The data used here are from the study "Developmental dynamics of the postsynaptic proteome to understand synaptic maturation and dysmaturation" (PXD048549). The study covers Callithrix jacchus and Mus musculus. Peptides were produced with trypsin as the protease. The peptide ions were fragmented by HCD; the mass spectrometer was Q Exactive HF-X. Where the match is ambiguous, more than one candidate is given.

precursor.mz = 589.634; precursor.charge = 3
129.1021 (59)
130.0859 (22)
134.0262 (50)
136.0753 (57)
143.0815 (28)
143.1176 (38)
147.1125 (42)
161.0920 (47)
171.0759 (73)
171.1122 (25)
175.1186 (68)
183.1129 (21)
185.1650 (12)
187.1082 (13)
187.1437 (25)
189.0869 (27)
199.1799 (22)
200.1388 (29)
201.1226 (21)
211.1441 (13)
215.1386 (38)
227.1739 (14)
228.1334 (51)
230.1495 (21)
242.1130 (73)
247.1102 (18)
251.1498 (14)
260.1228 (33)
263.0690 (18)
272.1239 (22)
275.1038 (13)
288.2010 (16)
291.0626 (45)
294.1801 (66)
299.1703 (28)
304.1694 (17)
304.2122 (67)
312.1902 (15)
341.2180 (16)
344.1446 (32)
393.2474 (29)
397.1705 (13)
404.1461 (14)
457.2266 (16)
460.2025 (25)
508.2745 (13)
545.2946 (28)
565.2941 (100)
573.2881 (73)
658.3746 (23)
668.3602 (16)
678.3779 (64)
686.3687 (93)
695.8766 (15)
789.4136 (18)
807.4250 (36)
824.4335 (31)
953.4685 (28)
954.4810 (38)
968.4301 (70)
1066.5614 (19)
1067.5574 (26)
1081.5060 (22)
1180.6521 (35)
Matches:
#1 TKDDIIIC(cm)EIGDVFK [confident, 99%]
PTMs: carboxymethylation on C8 | Formula: C78H127N17O27S | Protein: Sorting and assembly machinery component 50 homolog (SAMM50, U3DML6) | Neutral mass: 1765.880 Da
Ions assigned:
129.1021 (59) (y1-H2O+)
130.0859 (22) (y1-NH3+)
134.0262 (50) (n/a)
136.0753 (57) (n/a)
143.0815 (28) (n/a)
143.1176 (38) (n/a)
147.1125 (42) (y1+)
161.0920 (47) (n/a)
171.0759 (73) (n/a)
171.1122 (25) (n/a)
175.1186 (68) (n/a)
183.1129 (21) (n/a)
185.1650 (12) (n/a)
187.1082 (13) (n/a)
187.1437 (25) (n/a)
189.0869 (27) (n/a)
199.1799 (22) (n/a)
200.1388 (29) (n/a)
201.1226 (21) (n/a)
211.1441 (13) (n/a)
215.1386 (38) (n/a)
227.1739 (14) (n/a)
228.1334 (51) (n/a)
230.1495 (21) (b2+)
242.1130 (73) (n/a)
247.1102 (18) (n/a)
251.1498 (14) (n/a)
260.1228 (33) (n/a)
263.0690 (18) (n/a)
272.1239 (22) (internal-GDV)
275.1038 (13) (n/a)
288.2010 (16) (n/a)
291.0626 (45) (n/a)
294.1801 (66) (y2+)
299.1703 (28) (n/a)
304.1694 (17) (n/a)
304.2122 (67) (n/a)
312.1902 (15) (n/a)
341.2180 (16) (n/a)
344.1446 (32) (internal-DDI)
393.2474 (29) (y3+)
397.1705 (13) (n/a)
404.1461 (14) (internal-IC(cm)E)
457.2266 (16) (internal-DDII)
460.2025 (25) (b4+)
508.2745 (13) (y4+)
545.2946 (28) (a5+)
565.2941 (100) (y5+)
573.2881 (73) (b5+)
658.3746 (23) (a6+)
668.3602 (16) (b6-H2O+)
678.3779 (64) (y6+)
686.3687 (93) (b6+)
695.8766 (15) (n/a)
789.4136 (18) (y7-H2O+)
807.4250 (36) (y7+)
824.4335 (31) (n/a)
953.4685 (28) (n/a)
954.4810 (38) (n/a)
968.4301 (70) (y8+)
1066.5614 (19) (n/a)
1067.5574 (26) (n/a)
1081.5060 (22) (y9+)
1180.6521 (35) (n/a)